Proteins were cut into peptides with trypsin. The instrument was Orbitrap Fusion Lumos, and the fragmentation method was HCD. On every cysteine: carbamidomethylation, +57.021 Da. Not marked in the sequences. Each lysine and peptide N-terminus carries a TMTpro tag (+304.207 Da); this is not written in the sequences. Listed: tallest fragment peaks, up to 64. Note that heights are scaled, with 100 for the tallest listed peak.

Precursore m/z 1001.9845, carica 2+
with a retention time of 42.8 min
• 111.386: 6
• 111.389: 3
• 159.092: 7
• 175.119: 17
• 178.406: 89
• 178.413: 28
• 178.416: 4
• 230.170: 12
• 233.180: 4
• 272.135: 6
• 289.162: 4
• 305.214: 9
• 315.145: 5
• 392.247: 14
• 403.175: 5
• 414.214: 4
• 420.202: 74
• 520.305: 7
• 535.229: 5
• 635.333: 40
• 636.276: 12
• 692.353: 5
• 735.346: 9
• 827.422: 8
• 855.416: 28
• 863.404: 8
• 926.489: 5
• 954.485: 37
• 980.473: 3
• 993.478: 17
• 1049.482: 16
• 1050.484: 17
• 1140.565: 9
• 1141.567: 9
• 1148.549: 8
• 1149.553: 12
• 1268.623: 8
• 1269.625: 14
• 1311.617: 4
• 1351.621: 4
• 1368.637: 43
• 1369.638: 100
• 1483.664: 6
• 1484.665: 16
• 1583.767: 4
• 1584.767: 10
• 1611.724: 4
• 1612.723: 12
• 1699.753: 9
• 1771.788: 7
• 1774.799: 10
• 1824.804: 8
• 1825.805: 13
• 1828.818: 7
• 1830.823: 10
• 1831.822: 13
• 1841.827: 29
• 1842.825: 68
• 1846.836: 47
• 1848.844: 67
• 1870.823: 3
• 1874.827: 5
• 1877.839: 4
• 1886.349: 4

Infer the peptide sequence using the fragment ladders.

The neutral mass calculated from the precursor m/z 1001.9845 and charge 2+ is 2001.954 Da.

The y ions, taken from the C-terminus, build up from water plus a proton (19.018):
y1 175.119: +156.101 = R
y2 289.162: +114.043 = N
y3 420.202: +131.040 = M
y4 535.229: +115.027 = D
y5 636.276: +101.047 = T
y6 735.346: +99.070 = V
y7 863.404: +128.058 = Q
y8 1049.482: +186.078 = W
y9 1148.549: +99.067 = V
y10 1311.617: +163.068 = Y
y11 1368.637: +57.020 = G
y12 1483.664: +115.027 = D
y13 1611.724: +128.060 = Q
Going from the last y ion to the whole peptide (MH+): 391.24 = S with the terminal +304.21

b series, read from the N-terminus, beginning at a proton (1.007):
b1 392.247: +391.240 = S with the terminal +304.21
b2 520.305: +128.058 = Q
b3 635.333: +115.028 = D
b4 692.353: +57.020 = G
b5 855.416: +163.063 = Y
b6 954.485: +99.069 = V
b7 1140.565: +186.080 = W
b8 1268.623: +128.058 = Q
b(n) 1583.767: +315.144 = a gap that this step does not resolve
Gap between the last b ion and the whole peptide (MH+, less water): 401.18 = a gap that this step does not resolve

The peptide in the match is SQDGYVWQVTDMNR, at 2001.954 Da by calculation.

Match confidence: 0.99
Peak identities:
m/z 175.119: y1
m/z 289.162: y2
m/z 420.202: y3
m/z 535.229: y4
m/z 636.276: y5
m/z 735.346: y6
m/z 863.404: y7
m/z 1049.482: y8
m/z 1148.549: y9
m/z 1311.617: y10
m/z 1368.637: y11
m/z 1483.664: y12
m/z 1611.724: y13
m/z 392.247: b1
m/z 520.305: b2
m/z 635.333: b3
m/z 692.353: b4
m/z 855.416: b5
m/z 954.485: b6
m/z 1140.565: b7
m/z 1268.623: b8
m/z 1583.767: b11
m/z 272.135: y2-17
m/z 403.175: y3-17
m/z 1351.621: y11-17
m/z 827.422: a5
m/z 926.489: a6
m/z 993.478: precursor-17^2
m/z 414.214: internal-VWQ
m/z 159.092: Imm-W
m/z 305.214: intact tag
m/z 1050.484: y8 isotope
m/z 1141.567: b7 isotope